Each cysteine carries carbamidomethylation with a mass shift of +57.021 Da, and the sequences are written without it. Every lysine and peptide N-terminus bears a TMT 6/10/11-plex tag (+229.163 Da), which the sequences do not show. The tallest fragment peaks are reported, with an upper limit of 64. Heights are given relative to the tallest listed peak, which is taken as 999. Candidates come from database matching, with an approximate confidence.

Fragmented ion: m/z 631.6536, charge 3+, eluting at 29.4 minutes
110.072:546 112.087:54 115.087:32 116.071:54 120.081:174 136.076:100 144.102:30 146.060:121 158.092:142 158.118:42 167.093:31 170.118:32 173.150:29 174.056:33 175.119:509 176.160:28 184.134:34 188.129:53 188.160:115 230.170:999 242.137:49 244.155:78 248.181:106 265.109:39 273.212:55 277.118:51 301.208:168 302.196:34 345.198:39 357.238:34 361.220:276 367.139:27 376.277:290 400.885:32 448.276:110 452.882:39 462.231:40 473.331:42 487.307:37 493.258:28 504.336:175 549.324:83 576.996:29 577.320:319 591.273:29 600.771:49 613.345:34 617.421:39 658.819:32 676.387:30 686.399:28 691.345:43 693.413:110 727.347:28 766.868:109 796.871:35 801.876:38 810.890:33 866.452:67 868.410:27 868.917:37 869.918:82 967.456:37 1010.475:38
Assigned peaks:
y_1 175.119
y_3 361.220
y_10++ 658.819
y_12++ 796.871
b_1 301.208
b_2 448.276
b_3 577.320
b_4 676.387
b_10++ 766.868
y_1-NH3 158.092
y_9-NH3++ 600.771
b_6-H2O++ 493.258
b_11-NH3++ 801.876
a_1 273.212
a_3 549.324
internal-FE 277.118
H immonium 110.072
R-NH3 immonium 112.087
F immonium 120.081
cleaved tag 230.170
Match: AFEVW(+3.99)HEREDSVR
Estimated confidence: 90%
Modifications: oxidation to kynurenine on W5
Formula: C80[13C]4H126N23[15N]O26
Precursor error: +0.5 ppm
Explained intensity: 61%
Precursor neutral mass: 1891.939 Da
Residues whose order the peaks leave open: W5-D10, S11-V12

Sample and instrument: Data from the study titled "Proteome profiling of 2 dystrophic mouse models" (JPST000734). Origin (species): Mus musculus. The sample: strain: C57BL/6 background; material: tibialis anterior muscle; health: mixed: healthy and Duchenne muscular dystrophy models; time: 16 weeks of age; multiplexed genotypes: wild type, mdx, mdx52 (3 mice each); fraction: IEF fraction 69. Enzyme: trypsin. Tandem mass spectra were obtained on Q Exactive by means of HCD fragmentation.